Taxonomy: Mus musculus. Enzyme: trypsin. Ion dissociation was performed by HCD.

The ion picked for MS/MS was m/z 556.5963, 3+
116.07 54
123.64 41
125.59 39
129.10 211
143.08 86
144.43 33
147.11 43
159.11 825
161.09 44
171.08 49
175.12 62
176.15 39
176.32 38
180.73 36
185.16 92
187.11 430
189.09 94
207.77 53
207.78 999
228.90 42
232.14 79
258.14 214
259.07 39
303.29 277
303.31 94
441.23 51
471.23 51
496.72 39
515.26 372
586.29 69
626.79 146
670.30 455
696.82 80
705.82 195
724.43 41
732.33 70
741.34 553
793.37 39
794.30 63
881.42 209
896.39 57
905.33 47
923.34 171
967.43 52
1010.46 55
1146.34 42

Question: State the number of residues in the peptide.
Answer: 18 residues in total.

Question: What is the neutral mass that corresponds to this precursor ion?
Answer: Take the m/z, subtract 1.00728, multiply what remains by 3, and you get 1666.767 Da.

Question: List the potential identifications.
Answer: SVAASGGQEGHTAPGEGR
Probability: 0.99
Lower-ranked matches: -

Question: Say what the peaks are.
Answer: int AA 143.08, a2 159.11, y1 175.12, b2 187.11, y2 232.14, b3 258.14, y5 515.26, y6 586.29, y13++ 626.79, y14++ 670.30, y15-H2O++ 696.82, y15++ 705.82, y16-H2O++ 732.33, y16++ 741.34, y9 881.42, y10 1010.46

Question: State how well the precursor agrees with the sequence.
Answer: From the calculated m/z, 556.5959, an error of +0.7 ppm follows.

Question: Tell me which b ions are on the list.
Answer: b2 and b3.

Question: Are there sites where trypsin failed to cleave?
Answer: It has none.